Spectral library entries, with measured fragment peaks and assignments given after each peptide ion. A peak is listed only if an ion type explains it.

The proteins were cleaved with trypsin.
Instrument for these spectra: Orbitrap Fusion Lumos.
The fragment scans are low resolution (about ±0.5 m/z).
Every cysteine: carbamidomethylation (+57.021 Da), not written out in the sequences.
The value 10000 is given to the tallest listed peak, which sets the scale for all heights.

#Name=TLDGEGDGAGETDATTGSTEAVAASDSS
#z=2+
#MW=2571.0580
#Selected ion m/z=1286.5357
(193.10,4094) "y2"
(395.19,5713) "y4"
(466.25,5361) "y5"
(516.25,4966) "b5"
(537.31,7188) "y6"
(636.26,4336) "y7"
(670.38,4607) "b7-H2O"
(688.33,5049) "b7"
(798.39,9233) "b9-H2O"
(816.42,8218) "b9"
(855.40,3882) "b10-H2O"
(873.37,5728) "b10"
(1002.48,10000) "b11"
(1085.49,4551) "b12-H2O"
(1103.55,6689) "b12"
(1200.53,4998) "b13-H2O"
(1218.56,6318) "b13"
(1289.66,6396) "b14"
(1354.69,7095) "y15"
(1372.64,7158) "b15-H2O"
(1390.71,9668) "b15"
Assignment confidence: 0.99

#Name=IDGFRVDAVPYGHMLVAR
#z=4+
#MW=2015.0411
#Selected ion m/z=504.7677
(201.19,477) "a2"
(345.36,474) "y3"
(363.98,1643) "y6²⁺"
(392.33,992) "y7²⁺"
(458.43,1707) "y4"
(473.88,1526) "y8²⁺"
(487.38,327) "b9²⁺"
(522.55,9697) "y9²⁺"
(589.46,3142) "y5"
(596.92,7109) "y16³⁺"
(635.22,10000) "y17³⁺"
(726.49,1355) "y6"
(783.49,4194) "y7"
(785.42,329) "b7-H2O"
(803.45,602) "b7"
(856.50,391) "b8-H2O"
(874.50,2366) "b8"
(946.52,2839) "y8"
(973.54,567) "b9"
(1043.58,4487) "y9"
Assignment confidence: 0.99